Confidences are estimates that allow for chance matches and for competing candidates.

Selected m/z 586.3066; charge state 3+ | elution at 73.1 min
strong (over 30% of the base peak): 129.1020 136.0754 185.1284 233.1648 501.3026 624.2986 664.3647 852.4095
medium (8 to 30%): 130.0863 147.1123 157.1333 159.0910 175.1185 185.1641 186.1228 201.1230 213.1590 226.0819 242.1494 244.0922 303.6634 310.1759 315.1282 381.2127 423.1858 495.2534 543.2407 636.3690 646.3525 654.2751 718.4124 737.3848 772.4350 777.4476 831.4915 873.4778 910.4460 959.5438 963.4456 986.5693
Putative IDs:
  KITSAYLQDIENAYK [0.99]
Modifications: none | Chemical formula: C79H125N19O26 | Monoisotopic mass: 1755.9043 Da | Mass error: -3.6 ppm | Bond coverage: 10 of 14 | Protein: NADH dehydrogenase [ubiquinone] 1 alpha subcomplex subunit 10, mitochondrial (NDUFA10, O95299) | Order not shown by the fragments: K1-A5
Matched peaks:
136.0754	imm Y
664.3647	b6
129.1020	y1-H2O
852.4095	y7
624.2986	y5
501.3026	b5
147.1123	y1
310.1759	y2
737.3848	y6
963.4456	y8-NH3
130.0863	y1-NH3
636.3690	a6
495.2534	y4
423.1858	int(TSAY)
381.2127	y3
777.4476	b7
242.1494	b5-H2O^2
244.0922	int(QD)
646.3525	b6-H2O
315.1282	int(ENA)

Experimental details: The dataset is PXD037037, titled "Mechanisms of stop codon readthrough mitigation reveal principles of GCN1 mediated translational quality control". Species in the dataset: Caenorhabditis elegans and Homo sapiens. Digested with trypsin. Note that the data were acquired on Q Exactive HF with HCD fragmentation.